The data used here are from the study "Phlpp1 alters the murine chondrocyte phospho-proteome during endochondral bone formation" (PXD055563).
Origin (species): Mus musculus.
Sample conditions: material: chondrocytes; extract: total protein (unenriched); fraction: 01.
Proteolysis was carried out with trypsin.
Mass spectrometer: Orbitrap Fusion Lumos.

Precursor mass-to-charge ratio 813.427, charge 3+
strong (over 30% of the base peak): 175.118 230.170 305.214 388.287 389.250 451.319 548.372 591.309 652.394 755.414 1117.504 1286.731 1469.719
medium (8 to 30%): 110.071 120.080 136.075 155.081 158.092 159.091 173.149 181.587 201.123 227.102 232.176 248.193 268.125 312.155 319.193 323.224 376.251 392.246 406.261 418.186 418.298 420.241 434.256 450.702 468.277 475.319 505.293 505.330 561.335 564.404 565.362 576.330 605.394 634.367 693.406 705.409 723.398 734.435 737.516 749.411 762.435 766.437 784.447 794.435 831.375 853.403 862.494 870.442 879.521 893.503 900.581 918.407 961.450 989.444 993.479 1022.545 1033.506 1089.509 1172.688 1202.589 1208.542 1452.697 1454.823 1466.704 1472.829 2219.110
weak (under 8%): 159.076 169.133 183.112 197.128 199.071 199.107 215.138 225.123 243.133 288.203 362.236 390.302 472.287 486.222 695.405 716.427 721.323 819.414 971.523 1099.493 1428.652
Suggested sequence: TC[+57.0215]RPSTQSAQIESLLNSNK[+304.2071]
How sure: almost certain
Next best: none
PTMs: carbamidomethylation on C2 and a TMTpro tag on K19
Molecular formula: C94[13C]7H173N29[15N]2O36S
Theoretical neutral mass: 2437.2556 Da
Share of listed intensity explained: 28%
Bonds covered: 10 of 18
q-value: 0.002
Order taken from the database: T1-R3, P4-Q7, I11-L14
Fragment annotation: [(451.319, "y1"), (305.214, "intact tag"), (1117.504, "b10"), (652.394, "y3"), (766.437, "y4"), (989.444, "b9"), (1089.509, "a10"), (831.375, "b7"), (565.362, "y2"), (749.411, "y4-17"), (961.450, "a9"), (418.186, "b3"), (879.521, "y5"), (862.494, "y5-17"), (918.407, "b8"), (450.702, "b8-18(2+)"), (1428.652, "b13-18"), (1099.493, "b10-18"), (486.222, "b9-18(2+)")]